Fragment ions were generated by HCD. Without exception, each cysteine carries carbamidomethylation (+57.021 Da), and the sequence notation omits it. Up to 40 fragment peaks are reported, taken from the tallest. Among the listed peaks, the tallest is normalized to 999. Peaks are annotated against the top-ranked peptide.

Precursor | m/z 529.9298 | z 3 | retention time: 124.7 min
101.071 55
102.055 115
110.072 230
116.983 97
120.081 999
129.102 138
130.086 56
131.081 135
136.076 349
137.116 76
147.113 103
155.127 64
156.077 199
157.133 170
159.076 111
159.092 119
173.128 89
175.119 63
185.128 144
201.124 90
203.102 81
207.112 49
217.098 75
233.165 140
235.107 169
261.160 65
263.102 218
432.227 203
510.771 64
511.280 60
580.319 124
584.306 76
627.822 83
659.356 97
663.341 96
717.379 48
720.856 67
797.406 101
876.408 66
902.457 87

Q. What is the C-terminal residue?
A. The residue is histidine (H).

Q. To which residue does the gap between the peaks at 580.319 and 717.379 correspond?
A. The observed gap, 137.060, agrees with the residue mass of histidine (H), 137.059.

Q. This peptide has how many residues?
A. 14 residues long.

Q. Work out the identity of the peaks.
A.
ion	m/z
y1	156.077
y5	580.319
y6	717.379
y9 2+	510.771
y10 2+	584.306
y11 2+	627.822
y12 2+	663.341
y13 2+	720.856
b2	263.102
a2	235.107
internal-AS-CO	131.081
internal-AS	159.076
immonium Q	101.071
immonium H	110.072
immonium F	120.081

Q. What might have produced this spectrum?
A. FDASFFGVHPKQAH
Posterior probability: 99%
Competing matches: none in contention

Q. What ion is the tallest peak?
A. The peak at m/z 120.081 comes from immonium F, that is, the immonium ion of phenylalanine.

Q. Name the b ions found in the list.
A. b2.

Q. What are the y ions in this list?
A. y1, y5, y6, y9, y10, y11, y12 and y13.

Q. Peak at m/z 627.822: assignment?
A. The identity of the m/z 627.822 peak is y11 2+: the last 11 residues (SFFGVHPKQAH), charge 2+.